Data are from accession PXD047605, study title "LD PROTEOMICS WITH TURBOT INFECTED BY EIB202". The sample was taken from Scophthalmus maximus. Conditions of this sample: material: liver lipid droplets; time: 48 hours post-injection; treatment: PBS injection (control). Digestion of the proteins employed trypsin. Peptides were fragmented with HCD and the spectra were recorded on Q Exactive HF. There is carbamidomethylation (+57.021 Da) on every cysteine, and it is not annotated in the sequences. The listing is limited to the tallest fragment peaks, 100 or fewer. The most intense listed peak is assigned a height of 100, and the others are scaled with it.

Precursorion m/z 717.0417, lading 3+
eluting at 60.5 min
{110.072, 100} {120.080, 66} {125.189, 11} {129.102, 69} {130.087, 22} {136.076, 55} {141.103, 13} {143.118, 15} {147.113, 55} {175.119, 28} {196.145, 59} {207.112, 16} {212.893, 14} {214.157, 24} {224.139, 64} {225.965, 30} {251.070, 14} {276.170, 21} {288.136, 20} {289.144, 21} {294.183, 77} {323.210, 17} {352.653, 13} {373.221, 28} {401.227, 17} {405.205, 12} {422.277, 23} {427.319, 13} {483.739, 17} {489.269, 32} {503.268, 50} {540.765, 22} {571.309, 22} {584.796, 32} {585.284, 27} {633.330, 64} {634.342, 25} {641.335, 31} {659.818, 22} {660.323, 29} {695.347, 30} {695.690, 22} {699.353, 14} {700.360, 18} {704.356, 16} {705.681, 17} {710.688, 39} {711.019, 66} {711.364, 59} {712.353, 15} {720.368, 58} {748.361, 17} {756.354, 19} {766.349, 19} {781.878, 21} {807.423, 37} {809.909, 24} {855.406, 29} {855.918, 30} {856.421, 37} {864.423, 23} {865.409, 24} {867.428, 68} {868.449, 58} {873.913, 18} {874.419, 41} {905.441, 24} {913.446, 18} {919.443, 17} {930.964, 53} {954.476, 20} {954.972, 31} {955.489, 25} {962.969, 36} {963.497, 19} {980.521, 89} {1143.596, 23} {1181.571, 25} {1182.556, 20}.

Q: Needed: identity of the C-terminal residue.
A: R (arginine).

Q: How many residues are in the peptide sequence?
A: Its length is 18 residues.

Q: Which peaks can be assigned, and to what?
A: {"immonium H": 110.072, "y8+": 980.521, "y7+": 867.428, "immonium F": 120.080, "precursor-H2O+++": 711.019, "y5+": 633.330, "precursor-NH3+++": 711.364, "y6+": 720.368, "immonium Y": 136.076, "b14++": 807.423, "y16-NH3++ isotope": 954.972, "y14-NH3++": 855.406, "y3+": 373.221, "y1+": 175.119, "b10++": 585.284, "y9+": 1143.596, "y13-NH3++": 781.878, "y2+": 276.170, "y16-NH3++": 954.476, "y8-NH3+": 963.497, "y15++": 913.446, "b2-H2O+": 207.112}

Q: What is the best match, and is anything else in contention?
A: (-17.03)-QLVVFQGNHYLFSPYPTR
Probability correct: 0.90

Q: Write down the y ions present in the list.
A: y1, y2, y3, y5, y6, y7, y8, y9 and y15.

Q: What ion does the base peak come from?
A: The peak at m/z 110.072 is the ion immonium H, which here means the immonium ion of histidine.

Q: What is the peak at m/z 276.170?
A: m/z 276.170, ion y2+, the last 2 residues (TR), charge 1+.

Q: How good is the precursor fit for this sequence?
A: Compared with the calculated m/z (717.0337), the error amounts to +11.2 ppm.